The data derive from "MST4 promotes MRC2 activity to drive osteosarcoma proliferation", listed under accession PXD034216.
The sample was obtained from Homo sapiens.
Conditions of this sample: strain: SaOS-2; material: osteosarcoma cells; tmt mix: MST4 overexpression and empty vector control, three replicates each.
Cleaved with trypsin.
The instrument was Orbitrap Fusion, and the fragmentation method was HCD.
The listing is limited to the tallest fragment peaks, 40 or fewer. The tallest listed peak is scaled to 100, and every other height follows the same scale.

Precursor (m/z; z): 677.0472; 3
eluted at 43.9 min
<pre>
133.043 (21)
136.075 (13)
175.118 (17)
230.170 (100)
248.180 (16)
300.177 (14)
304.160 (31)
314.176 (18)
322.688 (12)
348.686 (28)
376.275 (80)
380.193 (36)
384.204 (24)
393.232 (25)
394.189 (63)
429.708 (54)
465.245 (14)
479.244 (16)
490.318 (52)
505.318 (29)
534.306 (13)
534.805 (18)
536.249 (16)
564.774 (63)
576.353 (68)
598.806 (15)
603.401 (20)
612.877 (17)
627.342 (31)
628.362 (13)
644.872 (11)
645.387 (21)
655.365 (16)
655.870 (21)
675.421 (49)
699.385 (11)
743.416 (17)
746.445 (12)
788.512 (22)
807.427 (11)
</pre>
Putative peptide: (+229.16)-YPHC(+57.02)AVNGLLVAEK(+229.16)
Probability correct: 0.99
Could also be: none in contention
Theoretical neutral mass: 2028.1232 Da; Matched intensity: 59%; Protein: ER membrane protein complex subunit 8 (EMC8, O43402); Organism: Homo sapiens; Order taken from the database: P2-H3, N7-G8
Fragment ions:
imm(C(cam)): 133.043
imm(Y): 136.075
intact tag: 230.170
b3^2+: 314.176
y1: 376.275
b1: 393.232
b4^2+: 394.189
b5^2+: 429.708
b6^2+: 479.244
y2: 505.318
b8^2+: 564.774
y3: 576.353
y10-H2O^2+: 612.877
b3: 627.342
y4: 675.421
y5: 788.512